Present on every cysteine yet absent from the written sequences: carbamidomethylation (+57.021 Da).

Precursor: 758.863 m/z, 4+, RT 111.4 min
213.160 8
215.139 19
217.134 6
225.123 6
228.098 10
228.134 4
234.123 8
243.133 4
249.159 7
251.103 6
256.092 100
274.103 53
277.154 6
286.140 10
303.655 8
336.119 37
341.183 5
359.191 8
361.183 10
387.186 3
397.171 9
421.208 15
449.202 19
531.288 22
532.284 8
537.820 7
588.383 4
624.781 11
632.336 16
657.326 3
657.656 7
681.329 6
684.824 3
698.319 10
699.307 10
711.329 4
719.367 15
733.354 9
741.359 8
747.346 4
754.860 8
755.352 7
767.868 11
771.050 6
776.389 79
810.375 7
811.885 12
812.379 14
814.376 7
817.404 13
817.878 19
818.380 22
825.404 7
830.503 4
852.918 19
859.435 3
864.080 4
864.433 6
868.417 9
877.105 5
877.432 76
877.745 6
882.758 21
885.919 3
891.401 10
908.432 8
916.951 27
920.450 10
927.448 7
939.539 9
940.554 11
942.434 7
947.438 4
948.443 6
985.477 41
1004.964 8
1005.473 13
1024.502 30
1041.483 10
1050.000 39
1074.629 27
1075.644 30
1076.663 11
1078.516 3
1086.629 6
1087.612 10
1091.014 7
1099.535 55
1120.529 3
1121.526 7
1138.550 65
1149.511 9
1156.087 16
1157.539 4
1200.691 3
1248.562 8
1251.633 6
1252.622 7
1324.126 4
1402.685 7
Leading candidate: no peptide assigned

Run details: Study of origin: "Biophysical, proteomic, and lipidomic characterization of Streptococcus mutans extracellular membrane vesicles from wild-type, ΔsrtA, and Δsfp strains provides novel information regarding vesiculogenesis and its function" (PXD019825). Taxon: Streptococcus mutans serotype C. Sample details: material: cytoplasmic membrane; medium: Terleckyj defined medium; genotype: wild type. Proteolysis: trypsin. These spectra were measured on Q Exactive HF.